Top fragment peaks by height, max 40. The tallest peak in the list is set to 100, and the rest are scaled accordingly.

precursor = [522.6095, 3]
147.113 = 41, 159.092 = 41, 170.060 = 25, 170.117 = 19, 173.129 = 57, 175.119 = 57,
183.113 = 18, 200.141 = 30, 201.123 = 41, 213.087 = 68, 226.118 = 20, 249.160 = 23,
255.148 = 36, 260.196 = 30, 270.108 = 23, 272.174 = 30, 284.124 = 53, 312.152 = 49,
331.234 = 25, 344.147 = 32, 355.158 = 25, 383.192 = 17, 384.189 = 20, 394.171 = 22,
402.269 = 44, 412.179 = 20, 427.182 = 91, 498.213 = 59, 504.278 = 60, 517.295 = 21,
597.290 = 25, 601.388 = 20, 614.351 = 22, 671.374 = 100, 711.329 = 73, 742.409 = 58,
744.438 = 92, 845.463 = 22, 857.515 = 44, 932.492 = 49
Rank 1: APDVDVNIAGPDAALK, probability 99%
Modifications: none
Precursor error: -1.9 ppm
Backbone bonds with an ion: 12 of 15
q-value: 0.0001
Neutral mass: 1564.807 Da
Order not fixed by the main ion series: A1-D3, D5-V6
Matched peaks: [(671.37, "y(7)"), (427.18, "int. PDVD"), (711.33, "b(7)"), (742.41, "y(8)"), (284.12, "b(3)"), (312.15, "int. PDV"), (402.27, "y(4)"), (147.11, "y(1)"), (260.20, "y(2)"), (331.23, "y(3)"), (355.16, "int. PDAA"), (597.29, "b(6)"), (270.11, "int. GPD"), (614.35, "y(6)"), (517.30, "y(5)"), (226.12, "int. AGP"), (383.19, "b(4)")]

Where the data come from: The sample comes from Homo sapiens. Recorded for this sample: material: cells; extract: streptavidin pull-down of biotinylated proteins. Digested with trypsin. Instrument of acquisition: Q Exactive HF. Charge deconvolution was applied to those fragments whose charge was readable.